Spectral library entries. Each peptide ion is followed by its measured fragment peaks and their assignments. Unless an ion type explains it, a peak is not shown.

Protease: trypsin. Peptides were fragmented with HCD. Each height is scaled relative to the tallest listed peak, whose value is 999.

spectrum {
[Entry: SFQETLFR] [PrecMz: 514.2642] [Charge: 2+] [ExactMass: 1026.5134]
86.0953 -> I=181 immonium L/I
120.0792 -> I=182 immonium F
175.1176 -> I=271 y1
207.1114 -> I=999 a2
235.1061 -> I=147 b2
322.1845 -> I=169 y2
388.2084 -> I=249 y6-H2O^2
388.7027 -> I=83 y6-NH3^2
435.2723 -> I=75 y3
536.3189 -> I=287 y4
665.3599 -> I=490 y5
776.3896 -> I=268 y6-NH3
793.4185 -> I=697 y6
}
Posterior probability: 99%

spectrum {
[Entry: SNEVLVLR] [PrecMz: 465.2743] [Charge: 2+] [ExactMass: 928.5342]
86.0958 -> I=253 immonium L/I
175.1177 -> I=496 y1
185.0551 -> I=225 b2-NH3
202.0802 -> I=535 b2
288.1998 -> I=157 y2
314.0945 -> I=195 b3-NH3
331.1237 -> I=347 b3
387.2703 -> I=245 y3
500.3560 -> I=999 y4
599.4249 -> I=624 y5
728.4635 -> I=554 y6
}
Posterior probability: 99%

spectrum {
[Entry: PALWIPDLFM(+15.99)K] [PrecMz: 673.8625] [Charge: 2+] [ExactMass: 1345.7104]
129.1015 -> I=46 y1-H2O
141.1015 -> I=266 a2
147.1119 -> I=47 y1
159.0904 -> I=57 immonium W
169.0965 -> I=722 b2
229.1175 -> I=49 internal DL
254.1860 -> I=44 a3
272.1751 -> I=119 internal LW-CO
282.1805 -> I=654 b3
294.1483 -> I=118 y2
300.1699 -> I=166 internal LW
326.1717 -> I=131 internal IPD
377.2196 -> I=50 y3-CH4SO
440.2649 -> I=225 a4
441.2121 -> I=86 y3
468.2599 -> I=490 b4
473.2407 -> I=47 internal PDLF
490.3046 -> I=91 y4-CH4SO
553.3500 -> I=72 a5
554.3012 -> I=120 y4
581.3438 -> I=185 b5
620.2740 -> I=67 internal PDLFM(+15.99)
702.3799 -> I=515 y6-CH4SO
766.3786 -> I=999 y6
815.4643 -> I=177 y7-CH4SO
879.4625 -> I=302 y7
1001.5402 -> I=168 y8-CH4SO
1065.5428 -> I=290 y8
1114.6243 -> I=114 y9-CH4SO
1178.6255 -> I=127 y9
1249.6647 -> I=59 y10
}
Posterior probability: 99%